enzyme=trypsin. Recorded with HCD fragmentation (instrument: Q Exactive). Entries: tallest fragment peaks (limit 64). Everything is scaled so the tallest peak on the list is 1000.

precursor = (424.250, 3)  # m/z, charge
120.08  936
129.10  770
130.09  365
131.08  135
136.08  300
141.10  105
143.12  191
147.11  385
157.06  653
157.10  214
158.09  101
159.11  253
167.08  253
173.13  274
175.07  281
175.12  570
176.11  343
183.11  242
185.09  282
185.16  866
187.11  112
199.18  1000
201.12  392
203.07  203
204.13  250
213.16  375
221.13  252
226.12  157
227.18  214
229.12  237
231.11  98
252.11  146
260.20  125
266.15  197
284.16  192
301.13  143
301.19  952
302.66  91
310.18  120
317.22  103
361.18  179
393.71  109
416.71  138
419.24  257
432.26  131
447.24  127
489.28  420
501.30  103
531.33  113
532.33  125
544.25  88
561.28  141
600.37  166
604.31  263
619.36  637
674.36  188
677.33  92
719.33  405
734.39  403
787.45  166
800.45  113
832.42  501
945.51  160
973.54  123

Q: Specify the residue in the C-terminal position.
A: R, that is, arginine.

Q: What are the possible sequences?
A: IIVIIDDKGER (firm)

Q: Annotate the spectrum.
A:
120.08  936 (unassigned)
129.10  770 (unassigned)
130.09  365 (unassigned)
131.08  135 (unassigned)
136.08  300 (unassigned)
141.10  105 (unassigned)
143.12  191 (unassigned)
147.11  385 (unassigned)
157.06  653 (unassigned)
157.10  214 (unassigned)
158.09  101 (y1-NH3)
159.11  253 (unassigned)
167.08  253 (unassigned)
173.13  274 (unassigned)
175.07  281 (unassigned)
175.12  570 (y1)
176.11  343 (unassigned)
183.11  242 (unassigned)
185.09  282 (unassigned)
185.16  866 (unassigned)
187.11  112 (unassigned)
199.18  1000 (a2)
201.12  392 (unassigned)
203.07  203 (unassigned)
204.13  250 (unassigned)
213.16  375 (unassigned)
221.13  252 (unassigned)
226.12  157 (unassigned)
227.18  214 (b2)
229.12  237 (unassigned)
231.11  98 (unassigned)
252.11  146 (unassigned)
260.20  125 (unassigned)
266.15  197 (unassigned)
284.16  192 (unassigned)
301.13  143 (unassigned)
301.19  952 (unassigned)
302.66  91 (y5²⁺)
310.18  120 (unassigned)
317.22  103 (unassigned)
361.18  179 (y3)
393.71  109 (unassigned)
416.71  138 (y7²⁺)
419.24  257 (unassigned)
432.26  131 (unassigned)
447.24  127 (unassigned)
489.28  420 (y4)
501.30  103 (unassigned)
531.33  113 (unassigned)
532.33  125 (unassigned)
544.25  88 (unassigned)
561.28  141 (unassigned)
600.37  166 (unassigned)
604.31  263 (y5)
619.36  637 (unassigned)
674.36  188 (unassigned)
677.33  92 (unassigned)
719.33  405 (y6)
734.39  403 (unassigned)
787.45  166 (unassigned)
800.45  113 (unassigned)
832.42  501 (y7)
945.51  160 (y8)
973.54  123 (unassigned)

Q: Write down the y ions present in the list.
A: y1, y3, y4, y5, y6, y7 and y8.